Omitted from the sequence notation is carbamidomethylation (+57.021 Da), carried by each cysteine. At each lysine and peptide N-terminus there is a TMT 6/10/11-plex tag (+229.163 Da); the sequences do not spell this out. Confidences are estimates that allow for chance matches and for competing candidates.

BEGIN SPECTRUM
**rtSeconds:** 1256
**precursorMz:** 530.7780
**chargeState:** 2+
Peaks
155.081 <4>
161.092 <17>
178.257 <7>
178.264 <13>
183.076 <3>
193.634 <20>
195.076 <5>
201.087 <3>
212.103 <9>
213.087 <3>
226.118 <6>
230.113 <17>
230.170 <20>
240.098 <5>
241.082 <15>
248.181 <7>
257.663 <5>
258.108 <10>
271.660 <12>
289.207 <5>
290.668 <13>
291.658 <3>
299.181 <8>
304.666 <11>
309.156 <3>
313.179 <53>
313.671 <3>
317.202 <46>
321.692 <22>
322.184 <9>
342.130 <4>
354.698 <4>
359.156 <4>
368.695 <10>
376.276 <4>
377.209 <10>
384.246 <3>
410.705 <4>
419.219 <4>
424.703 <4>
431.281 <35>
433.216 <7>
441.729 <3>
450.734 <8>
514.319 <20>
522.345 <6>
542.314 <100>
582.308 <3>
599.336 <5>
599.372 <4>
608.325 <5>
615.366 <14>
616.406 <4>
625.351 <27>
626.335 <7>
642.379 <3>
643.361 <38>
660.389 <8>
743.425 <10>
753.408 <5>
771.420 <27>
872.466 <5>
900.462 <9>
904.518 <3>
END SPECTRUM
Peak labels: 161.092 y2 +AA, 317.202 b1 +S, 542.314 b3 +PQ, 643.361 b4 +T, 771.420 b5 +Q, 900.462 b6 +E, 625.351 b4-H2O, 626.335 b4-NH3, 753.408 b5-H2O, 289.207 a1, 514.319 a3, 615.366 a4, 743.425 a5, 872.466 a6, 359.156 internal TQE, 230.170 cleaved tag
Proposed peptides:
1) SPQTQEAA (0.98)
PTMs: only the fixed ones | Formula: C41[13C]4H74N11[15N]O17 | Explained intensity: 46% | Bonds covered: 5 of 7

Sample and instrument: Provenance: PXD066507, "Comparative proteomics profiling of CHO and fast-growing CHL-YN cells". Species sampled: Cricetulus griseus. The sample: tmt channels: CHO-K1-IgG cells, CHL-YN-IgG cells, lung tissue (triplicates); fraction: 12. The sample was digested using trypsin. For these measurements the instrument was Orbitrap Fusion Lumos and fragmentation was done by HCD.